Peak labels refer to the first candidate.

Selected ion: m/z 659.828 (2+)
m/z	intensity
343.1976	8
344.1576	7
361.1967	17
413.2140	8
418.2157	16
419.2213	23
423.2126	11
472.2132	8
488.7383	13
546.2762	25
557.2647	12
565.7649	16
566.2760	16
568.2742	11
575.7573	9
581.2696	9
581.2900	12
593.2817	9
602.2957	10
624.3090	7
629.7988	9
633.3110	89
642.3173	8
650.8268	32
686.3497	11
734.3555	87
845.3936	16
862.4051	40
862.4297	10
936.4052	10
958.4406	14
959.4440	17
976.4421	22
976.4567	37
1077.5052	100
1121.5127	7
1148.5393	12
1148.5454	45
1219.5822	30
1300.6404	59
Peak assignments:
361.20	y2
418.22	y3
546.28	y4
633.31	y5
734.36	y6
862.41	y7
976.46	y8
488.74	y8 2+
1077.51	y9
1148.55	y10
1219.58	y11
343.20	b4
686.35	b7
958.44	b10
845.39	y7-NH3
959.44	y8-NH3
565.76	y10-H2O 2+
568.27	b6-NH3
650.83	p-H2O 2+
344.16	int. TNQ
Assignment: VAATNQTSQGWR
Assignment confidence: confident
Formula: C55H87N19O19
Theoretical neutral mass: 1317.6426 Da
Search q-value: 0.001
Source protein: TonB dependent receptor (CCNA_03615, A0A0H3CDK2)
Precursor neutral mass: 1317.641 Da
Peptide ends: one end was not made by the enzyme
Order taken from the database: W11-R12

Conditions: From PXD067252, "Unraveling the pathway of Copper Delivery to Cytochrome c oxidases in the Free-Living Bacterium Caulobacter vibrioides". The sample was prepared from Caulobacter vibrioides NA1000. Sample details: strain: NA1000; material: whole cells. The protease used was trypsin. Acquired on timsTOF Pro.